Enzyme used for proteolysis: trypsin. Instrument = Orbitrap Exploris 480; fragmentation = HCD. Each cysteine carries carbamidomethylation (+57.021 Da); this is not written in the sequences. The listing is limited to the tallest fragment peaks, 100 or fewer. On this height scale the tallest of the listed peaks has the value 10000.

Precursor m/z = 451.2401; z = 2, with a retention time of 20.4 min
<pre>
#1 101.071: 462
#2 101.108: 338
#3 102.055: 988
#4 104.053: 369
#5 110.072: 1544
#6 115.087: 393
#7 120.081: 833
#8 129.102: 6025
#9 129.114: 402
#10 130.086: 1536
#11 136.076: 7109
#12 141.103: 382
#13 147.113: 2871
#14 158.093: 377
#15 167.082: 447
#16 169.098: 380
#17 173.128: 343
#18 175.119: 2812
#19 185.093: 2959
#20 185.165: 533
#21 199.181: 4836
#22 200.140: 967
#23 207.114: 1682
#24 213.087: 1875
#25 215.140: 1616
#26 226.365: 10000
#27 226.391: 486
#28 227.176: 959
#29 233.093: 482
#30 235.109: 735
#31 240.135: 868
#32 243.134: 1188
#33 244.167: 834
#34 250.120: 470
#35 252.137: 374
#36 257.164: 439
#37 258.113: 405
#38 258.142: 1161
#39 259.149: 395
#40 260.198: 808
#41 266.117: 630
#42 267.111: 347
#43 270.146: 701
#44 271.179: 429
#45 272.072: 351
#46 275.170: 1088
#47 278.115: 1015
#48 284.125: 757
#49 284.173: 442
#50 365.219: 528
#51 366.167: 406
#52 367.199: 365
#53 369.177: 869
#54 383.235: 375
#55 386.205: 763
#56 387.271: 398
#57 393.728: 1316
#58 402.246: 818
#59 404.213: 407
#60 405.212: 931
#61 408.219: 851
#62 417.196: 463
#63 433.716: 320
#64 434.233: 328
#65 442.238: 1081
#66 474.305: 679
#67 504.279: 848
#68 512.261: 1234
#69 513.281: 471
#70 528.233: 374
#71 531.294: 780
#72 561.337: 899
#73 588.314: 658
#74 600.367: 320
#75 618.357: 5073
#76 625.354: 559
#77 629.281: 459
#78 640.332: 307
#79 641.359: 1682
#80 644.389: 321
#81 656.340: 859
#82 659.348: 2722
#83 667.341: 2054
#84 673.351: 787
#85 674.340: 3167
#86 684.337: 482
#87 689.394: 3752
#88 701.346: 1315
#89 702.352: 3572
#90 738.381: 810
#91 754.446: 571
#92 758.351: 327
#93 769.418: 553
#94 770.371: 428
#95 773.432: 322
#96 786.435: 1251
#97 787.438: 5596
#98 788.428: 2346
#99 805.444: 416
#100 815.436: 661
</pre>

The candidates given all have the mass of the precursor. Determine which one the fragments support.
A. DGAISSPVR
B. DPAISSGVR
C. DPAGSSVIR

Answer: C

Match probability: 99%
Fragment ions: y1 at 175.119 | y3 at 387.271 | y4 at 474.305 | y5 at 561.337 | y6 at 618.357 | y7 at 689.394 | y8 2+ at 393.728 | b2 at 213.087 | b3 at 284.125 | y1-NH3 at 158.093 | y2-NH3 at 271.179 | y8-NH3 at 769.418 | b3-H2O at 266.117 | a2 at 185.093 | prec-H2O 2+ at 442.238 | Imm-R at 129.114